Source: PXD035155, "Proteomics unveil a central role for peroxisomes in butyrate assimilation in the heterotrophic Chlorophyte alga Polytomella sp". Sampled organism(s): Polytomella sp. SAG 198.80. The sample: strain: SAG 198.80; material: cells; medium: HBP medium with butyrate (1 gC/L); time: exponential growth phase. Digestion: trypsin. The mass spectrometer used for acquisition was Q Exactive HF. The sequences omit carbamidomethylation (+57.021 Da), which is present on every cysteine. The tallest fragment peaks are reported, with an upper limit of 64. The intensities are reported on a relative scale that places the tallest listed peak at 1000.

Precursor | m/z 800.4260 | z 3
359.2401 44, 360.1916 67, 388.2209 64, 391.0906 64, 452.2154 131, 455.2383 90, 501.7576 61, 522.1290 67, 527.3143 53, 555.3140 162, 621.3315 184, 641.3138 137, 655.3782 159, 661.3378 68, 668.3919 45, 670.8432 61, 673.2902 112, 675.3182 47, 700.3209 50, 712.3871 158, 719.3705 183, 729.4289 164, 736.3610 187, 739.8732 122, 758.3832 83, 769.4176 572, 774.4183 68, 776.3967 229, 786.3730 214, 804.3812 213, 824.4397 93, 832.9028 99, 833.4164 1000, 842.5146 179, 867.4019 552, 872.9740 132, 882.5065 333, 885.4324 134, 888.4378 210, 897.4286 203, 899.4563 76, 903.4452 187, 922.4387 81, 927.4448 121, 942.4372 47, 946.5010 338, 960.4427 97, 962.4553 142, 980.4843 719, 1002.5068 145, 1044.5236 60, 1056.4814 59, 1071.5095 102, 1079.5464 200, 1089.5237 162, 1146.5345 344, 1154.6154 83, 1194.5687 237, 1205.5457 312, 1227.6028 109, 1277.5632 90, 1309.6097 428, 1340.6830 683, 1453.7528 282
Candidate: IGVGEVIKGWDEGILGGPGISAM(+15.99)K - 90%
Mods: oxidation on M23 | Theoretical neutral mass: 2398.2566 Da | Mass error: -0.2 ppm | Bond coverage: 9 of 23 | Source protein: peptidylprolyl isomerase (PPAR00522_LOCUS13563, A0A7S0YIP7) | Protein positions: 100-123 | Observed mass: 2398.256 Da | Residues the ladder does not order: I1-V6, K8-D11, E12-G13, P18-I20, S21-K24
Peak assignments:
833.4164  y9
1340.6830  b13
769.4176  y9-CH4SO
946.5010  y10
882.5065  y10-CH4SO
1453.7528  b14
776.3967  y8
719.3705  y7
555.3140  b6
655.3782  y7-CH4SO
452.2154  y4
758.3832  y8-H2O
1154.6154  b11
360.1916  y7++
388.2209  y4-CH4SO
670.8432  b13++
527.3143  a6
668.3919  b7